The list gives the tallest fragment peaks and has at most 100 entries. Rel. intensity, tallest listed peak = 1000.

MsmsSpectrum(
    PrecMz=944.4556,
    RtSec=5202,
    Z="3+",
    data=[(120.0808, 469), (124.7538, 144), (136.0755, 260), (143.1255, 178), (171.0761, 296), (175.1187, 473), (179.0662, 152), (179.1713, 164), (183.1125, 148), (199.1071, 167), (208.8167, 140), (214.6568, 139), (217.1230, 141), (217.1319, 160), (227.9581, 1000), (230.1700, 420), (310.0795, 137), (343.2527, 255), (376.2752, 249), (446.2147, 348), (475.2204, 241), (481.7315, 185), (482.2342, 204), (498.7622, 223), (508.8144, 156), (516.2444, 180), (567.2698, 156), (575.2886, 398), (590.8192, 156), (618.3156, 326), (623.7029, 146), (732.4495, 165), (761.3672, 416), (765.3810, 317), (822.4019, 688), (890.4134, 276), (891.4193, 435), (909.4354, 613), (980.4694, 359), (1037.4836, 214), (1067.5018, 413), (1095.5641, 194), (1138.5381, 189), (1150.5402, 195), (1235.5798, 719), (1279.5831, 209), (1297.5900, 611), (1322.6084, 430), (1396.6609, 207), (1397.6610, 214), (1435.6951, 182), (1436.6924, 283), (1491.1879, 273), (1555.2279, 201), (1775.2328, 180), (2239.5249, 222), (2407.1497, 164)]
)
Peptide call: [TMT6plex]-LC[Carbamidomethyl]DFGSASTEVLSPTFEWSANQR
Reliability: very high
Modifications: a TMT 6/10/11-plex tag on the N-terminus and carbamidomethylation on C2
Elemental formula: C121[13C]4H188N31[15N]O41S
Calculated monoisotopic mass: 2830.3435 Da
Share of listed intensity explained: 60%
Cleavages seen: 17 of 22
Protein's organism: Drosophila melanogaster
Neutral mass: 2830.345 Da
Order not fixed by the main ion series: C2-D3, T9-E10, S19-Q22
Explained peaks: [(120.0808, "imm(F)"), (175.1187, "y1"), (199.1071, "internal-PT"), (230.1700, "tag ion"), (343.2527, "b1"), (475.2204, "internal-PTFE"), (575.2886, "y5"), (618.3156, "b3"), (761.3672, "y6"), (765.3810, "b4"), (822.4019, "b5"), (890.4134, "y7"), (891.4193, "b6-18"), (909.4354, "b6"), (980.4694, "b7"), (1037.4836, "y8"), (1067.5018, "b8"), (1138.5381, "y9"), (1150.5402, "b9-18"), (1235.5798, "y10"), (1279.5831, "b10-18"), (1297.5900, "b10"), (1322.6084, "y11"), (1396.6609, "b11"), (1397.6610, "b11 iso1"), (1435.6951, "y12"), (1436.6924, "y12 iso1")]

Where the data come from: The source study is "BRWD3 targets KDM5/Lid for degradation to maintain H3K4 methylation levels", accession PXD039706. The sample originates from Drosophila melanogaster. Experimental condition: material: embryos; time: 18-24 h after egg laying; extract: anti-HA immunoprecipitation; mixed conditions: BRWD3-HA IP and Oregon-R control IP, 3 replicates each. Protein digestion was performed with trypsin. Mass spectrometer Orbitrap Fusion, fragmentation HCD.